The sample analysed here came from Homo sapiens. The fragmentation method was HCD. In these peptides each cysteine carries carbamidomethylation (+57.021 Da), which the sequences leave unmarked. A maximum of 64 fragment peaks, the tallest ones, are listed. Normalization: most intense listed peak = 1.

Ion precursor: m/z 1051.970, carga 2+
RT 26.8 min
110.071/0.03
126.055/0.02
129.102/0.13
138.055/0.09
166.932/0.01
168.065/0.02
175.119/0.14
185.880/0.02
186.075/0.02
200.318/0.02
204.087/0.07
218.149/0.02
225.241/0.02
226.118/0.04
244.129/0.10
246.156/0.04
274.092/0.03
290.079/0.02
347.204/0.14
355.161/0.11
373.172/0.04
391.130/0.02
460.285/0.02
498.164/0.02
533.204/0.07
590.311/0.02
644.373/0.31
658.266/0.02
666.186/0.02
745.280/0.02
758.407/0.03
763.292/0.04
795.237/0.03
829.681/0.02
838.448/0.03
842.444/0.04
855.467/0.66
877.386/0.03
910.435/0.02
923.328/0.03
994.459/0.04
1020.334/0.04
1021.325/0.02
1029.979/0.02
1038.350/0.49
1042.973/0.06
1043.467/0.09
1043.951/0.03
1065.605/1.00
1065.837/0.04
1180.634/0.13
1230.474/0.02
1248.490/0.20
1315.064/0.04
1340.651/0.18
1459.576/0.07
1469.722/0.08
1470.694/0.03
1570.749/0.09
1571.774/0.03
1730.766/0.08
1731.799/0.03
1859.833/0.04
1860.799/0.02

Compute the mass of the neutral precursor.
2101.925 Da, from (m/z − 1.00728) × 2.

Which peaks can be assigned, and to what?
y1 (175.119), y2 (246.156), y3 (347.204), y4 (460.285), y6 (644.373), y7 (758.407), y8 (855.467), y10 (1065.605), y11 (1180.634), y12 (1340.651), y13 (1469.722), y14 (1570.749), y15 (1730.766), y16 (1859.833), y17^2 (994.459), b2 (244.129), b3 (373.172), b4 (533.204), b6 (763.292), b7 (923.328), b8 (1038.350), b10 (1248.490), b12 (1459.576), y8-NH3 (838.448), b2-H2O (226.118), b3-H2O (355.161), b6-H2O (745.280), b8-H2O (1020.334), b8-NH3 (1021.325), b10-H2O (1230.474), prec-H2O^2 (1042.973), prec-NH3^2 (1043.467), internal EC (290.079), internal ECT (391.130)

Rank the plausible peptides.
DKECTECDPLPNPSLTAR
Posterior probability: 0.90

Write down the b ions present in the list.
b2, b3, b4, b6, b7, b8, b10 and b12.

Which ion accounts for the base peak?
That's y10 at m/z 1065.605, in other words the last 10 residues (PLPNPSLTAR), charge 1+.

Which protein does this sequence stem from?
CD27 antigen (CD27, P26842), residues 114 to 131.